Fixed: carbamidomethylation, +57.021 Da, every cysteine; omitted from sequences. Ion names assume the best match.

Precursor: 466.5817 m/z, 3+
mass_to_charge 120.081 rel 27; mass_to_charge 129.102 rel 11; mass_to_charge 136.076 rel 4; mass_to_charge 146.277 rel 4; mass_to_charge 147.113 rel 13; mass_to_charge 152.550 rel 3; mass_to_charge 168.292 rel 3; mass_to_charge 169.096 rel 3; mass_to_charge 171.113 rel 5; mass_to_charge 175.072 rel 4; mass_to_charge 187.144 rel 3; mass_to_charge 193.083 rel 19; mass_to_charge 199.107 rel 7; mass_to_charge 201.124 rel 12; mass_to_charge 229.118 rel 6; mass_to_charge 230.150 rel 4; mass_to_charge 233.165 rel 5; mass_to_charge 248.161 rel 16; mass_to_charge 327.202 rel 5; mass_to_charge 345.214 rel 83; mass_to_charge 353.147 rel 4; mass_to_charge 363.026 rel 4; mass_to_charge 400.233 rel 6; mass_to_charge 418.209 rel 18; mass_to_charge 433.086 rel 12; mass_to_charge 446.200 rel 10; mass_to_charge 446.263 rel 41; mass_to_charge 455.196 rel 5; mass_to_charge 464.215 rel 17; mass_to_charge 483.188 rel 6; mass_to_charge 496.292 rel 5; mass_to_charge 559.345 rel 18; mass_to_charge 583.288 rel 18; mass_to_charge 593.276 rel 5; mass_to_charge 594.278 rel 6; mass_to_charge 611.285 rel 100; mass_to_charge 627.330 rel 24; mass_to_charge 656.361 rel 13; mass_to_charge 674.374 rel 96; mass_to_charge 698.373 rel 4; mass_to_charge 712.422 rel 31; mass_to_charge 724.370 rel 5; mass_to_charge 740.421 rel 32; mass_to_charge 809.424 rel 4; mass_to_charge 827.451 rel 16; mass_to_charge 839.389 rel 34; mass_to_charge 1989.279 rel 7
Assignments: 147.113 y1 +K | 248.161 y2 +T | 345.214 y3 +P | 446.263 y4 +T | 559.345 y5 +L | 674.374 y6 +D | 464.215 b4 | 611.285 b5 +F | 724.370 b6 +L | 839.389 b7 +D | 129.102 y1-H2O | 230.150 y2-H2O | 327.202 y3-H2O | 656.361 y6-H2O | 446.200 b4-H2O | 593.276 b5-H2O | 583.288 a5 | 171.113 internal TP-CO | 199.107 internal TP | 201.124 internal LD-CO | 229.118 internal LD | 483.188 internal YGDF | 120.081 imm. F | 136.076 imm. Y
Call: KYGDFLDLTPTK
ID confidence: 0.99
Next best: n/a
Elemental formula: C65H100N14O20
Monoisotopic mass: 1396.7238 Da
Precursor mass error: -0.4 ppm
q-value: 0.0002
Protein match: Origin recognition complex subunit 2 (LOC113500457, A0A7E5W8T9)
Residues: 40-51

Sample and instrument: Species listed for the study: Spodoptera frugiperda and Trichoplusia ni. Sample conditions: strain: High Five; material: cells; extract: tryptic peptides, high pH reversed-phase prefractionated; method: MaxQuant Andromeda peak list, HCD FTMS. Proteins were proteolysed with trypsin. The software merged each recognised isotope cluster into one peak at charge 1.